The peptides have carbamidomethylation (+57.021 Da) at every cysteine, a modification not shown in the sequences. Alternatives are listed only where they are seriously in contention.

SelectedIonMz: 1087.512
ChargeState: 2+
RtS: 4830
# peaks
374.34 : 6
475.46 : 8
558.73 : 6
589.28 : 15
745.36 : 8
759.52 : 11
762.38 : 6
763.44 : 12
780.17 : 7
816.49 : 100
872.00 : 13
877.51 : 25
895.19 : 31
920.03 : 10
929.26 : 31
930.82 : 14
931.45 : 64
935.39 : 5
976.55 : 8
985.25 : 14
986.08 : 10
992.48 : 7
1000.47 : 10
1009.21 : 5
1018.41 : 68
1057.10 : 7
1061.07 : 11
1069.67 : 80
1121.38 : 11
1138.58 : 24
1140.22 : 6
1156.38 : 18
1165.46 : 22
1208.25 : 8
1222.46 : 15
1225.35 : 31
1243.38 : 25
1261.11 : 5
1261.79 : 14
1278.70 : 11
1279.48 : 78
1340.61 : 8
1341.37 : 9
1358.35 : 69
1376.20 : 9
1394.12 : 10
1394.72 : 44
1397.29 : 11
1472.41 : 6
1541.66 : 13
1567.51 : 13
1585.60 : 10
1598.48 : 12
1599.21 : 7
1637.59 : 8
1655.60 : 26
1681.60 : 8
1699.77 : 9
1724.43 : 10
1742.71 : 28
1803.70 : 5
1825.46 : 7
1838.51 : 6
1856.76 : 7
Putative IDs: {"GFLNSGGFDGGFSN[Deamidated]GGLNTGGLK": "99%"}
Formula: C95H140N26O33
Explained intensity: 71%
Backbone bonds with an ion: 17 of 22
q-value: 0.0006
Assigned peaks: 589.28 (y6), 759.52 (y8), 780.17 (b8), 816.49 (y9), 872.00 (y19^2+), 895.19 (b9), 920.03 (y20-H2O^2+), 929.26 (y20^2+), 931.45 (y10), 935.39 (b10-NH3), 976.55 (y21-H2O^2+), 985.25 (y21^2+), 992.48 (b11-NH3), 1000.47 (y11-H2O), 1009.21 (b11), 1018.41 (y11), 1156.38 (b12), 1165.46 (y12), 1222.46 (y13), 1225.35 (b13-H2O), 1243.38 (b13), 1279.48 (y14), 1341.37 (b14-NH3), 1358.35 (b14), 1394.72 (y15), 1472.41 (b16), 1541.66 (y16), 1567.51 (b17-H2O), 1585.60 (b17), 1598.48 (y17), 1637.59 (y18-H2O), 1655.60 (y18), 1681.60 (b18-H2O), 1699.77 (b18), 1742.71 (y19), 1856.76 (y20)

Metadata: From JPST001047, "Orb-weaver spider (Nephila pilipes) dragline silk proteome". Biological source: Nephila pilipes. Digest: trypsin. These spectra were measured on LTQ Orbitrap. MS2 resolution: low (0.5 m/z tolerance).